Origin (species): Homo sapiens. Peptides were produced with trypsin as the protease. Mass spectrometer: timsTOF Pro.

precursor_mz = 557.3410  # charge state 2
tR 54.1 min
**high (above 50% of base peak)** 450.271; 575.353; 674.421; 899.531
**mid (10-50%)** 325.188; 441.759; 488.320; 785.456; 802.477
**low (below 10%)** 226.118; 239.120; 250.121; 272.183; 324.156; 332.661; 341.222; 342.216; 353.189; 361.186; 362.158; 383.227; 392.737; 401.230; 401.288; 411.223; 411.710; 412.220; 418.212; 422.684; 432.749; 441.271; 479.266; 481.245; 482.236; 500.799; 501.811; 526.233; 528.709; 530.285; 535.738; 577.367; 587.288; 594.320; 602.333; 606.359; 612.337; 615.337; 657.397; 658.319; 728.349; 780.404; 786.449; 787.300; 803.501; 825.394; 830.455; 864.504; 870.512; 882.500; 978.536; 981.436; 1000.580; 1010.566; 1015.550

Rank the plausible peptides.
ITPQVSSLLR
Match probability: 0.99

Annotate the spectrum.
int(PQ) at 226.12, int(PQV) at 325.19, y7-H2O²⁺ at 392.74, y3 at 401.29, int(PQVS) at 412.22, y8-NH3²⁺ at 441.76, y8²⁺ at 450.27, y4 at 488.32, y9²⁺ at 500.80, y5 at 575.35, int(PQVSSL) at 612.34, y6-NH3 at 657.40, y6 at 674.42, y7-NH3 at 785.46, y7 at 802.48, y8-NH3 at 882.50, y8 at 899.53, y9 at 1000.58